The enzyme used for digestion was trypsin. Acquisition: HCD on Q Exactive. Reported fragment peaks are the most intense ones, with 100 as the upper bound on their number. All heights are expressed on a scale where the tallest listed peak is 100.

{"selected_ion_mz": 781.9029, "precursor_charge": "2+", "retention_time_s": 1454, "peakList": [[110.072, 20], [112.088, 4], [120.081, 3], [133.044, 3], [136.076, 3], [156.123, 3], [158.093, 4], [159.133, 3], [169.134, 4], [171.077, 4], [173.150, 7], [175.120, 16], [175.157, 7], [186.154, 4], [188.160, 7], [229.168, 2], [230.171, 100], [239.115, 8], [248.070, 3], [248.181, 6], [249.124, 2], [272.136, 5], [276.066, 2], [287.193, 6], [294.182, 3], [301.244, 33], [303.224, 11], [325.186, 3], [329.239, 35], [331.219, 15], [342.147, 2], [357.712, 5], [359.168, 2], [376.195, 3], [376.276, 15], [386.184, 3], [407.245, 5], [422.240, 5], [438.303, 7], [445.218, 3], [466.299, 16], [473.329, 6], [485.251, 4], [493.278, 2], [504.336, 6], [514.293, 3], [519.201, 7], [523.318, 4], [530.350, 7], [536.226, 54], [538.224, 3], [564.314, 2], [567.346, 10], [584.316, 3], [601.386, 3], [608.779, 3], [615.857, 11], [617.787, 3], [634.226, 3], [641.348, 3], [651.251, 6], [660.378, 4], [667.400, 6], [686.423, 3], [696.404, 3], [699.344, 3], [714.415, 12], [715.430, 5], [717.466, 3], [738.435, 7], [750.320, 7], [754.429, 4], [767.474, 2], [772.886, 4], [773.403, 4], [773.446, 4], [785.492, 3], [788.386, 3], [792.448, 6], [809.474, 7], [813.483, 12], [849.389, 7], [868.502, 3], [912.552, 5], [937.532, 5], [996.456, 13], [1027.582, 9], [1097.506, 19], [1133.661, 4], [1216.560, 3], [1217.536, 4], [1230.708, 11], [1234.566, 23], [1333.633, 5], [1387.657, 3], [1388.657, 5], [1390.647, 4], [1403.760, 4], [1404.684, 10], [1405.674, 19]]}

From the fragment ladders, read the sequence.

The precursor is at m/z 781.9029, its charge is 2+, and its neutral mass is 1561.791 Da.

The y series is read from the C-terminus and starts from water plus a proton (19.018):
y1 175.120: +156.102 = R
y3 376.195: +201.075 = a mass that would fit N + S
y4 536.226: +160.031 = C(+57.02)
y5 651.251: +115.025 = D
y6 750.320: +99.069 = V
y7 849.389: +99.069 = V
y8 996.456: +147.067 = F
y9 1097.506: +101.050 = T
y10 1234.566: +137.060 = H
What remains between the final y ion and the whole peptide (MH+)? 328.23 = V with the terminal +229.16

For the b series, read from the N-terminus and start from a proton (1.007):
b1 329.239: +328.232 = V with the terminal +229.16
b2 466.299: +137.060 = H
b3 567.346: +101.047 = T
b4 714.415: +147.069 = F
b5 813.483: +99.068 = V
b6 912.552: +99.069 = V
b7 1027.582: +115.030 = D

Reading, N- to C-terminus: (+229.16)-VHTFVVDC(+57.02)<201.075>R (unresolved stretches are given as masses).

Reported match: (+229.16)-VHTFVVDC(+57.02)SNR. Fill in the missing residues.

SN weighs 201.075, for the gap of 201.075.
Whole peptide: calculated 1561.787 Da, measured 1561.791.

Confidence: 0.99
Interpreted peaks: {"175.120": "y1", "376.195": "y3", "536.226": "y4", "651.251": "y5", "750.320": "y6", "849.389": "y7", "996.456": "y8", "1097.506": "y9", "1234.566": "y10", "617.787": "y10^2+", "329.239": "b1", "466.299": "b2", "567.346": "b3", "714.415": "b4", "813.483": "b5", "407.245": "b5^2+", "912.552": "b6", "1027.582": "b7", "514.293": "b7^2+", "158.093": "y1-NH3", "272.136": "y2-NH3", "359.168": "y3-NH3", "519.201": "y4-NH3", "634.226": "y5-NH3", "1216.560": "y10-H2O", "1217.536": "y10-NH3", "608.779": "y10-H2O^2+", "696.404": "b4-H2O", "301.244": "a1", "438.303": "a2", "686.423": "a4", "785.492": "a5", "239.115": "HT internal", "248.070": "C(+57.02)S internal", "249.124": "TF internal", "276.066": "DC(+57.02) internal", "386.184": "HTF internal", "485.251": "HTFV internal", "110.072": "imm H", "112.088": "imm R-NH3", "120.081": "imm F", "133.044": "imm C(cam)", "230.171": "cleaved tag"}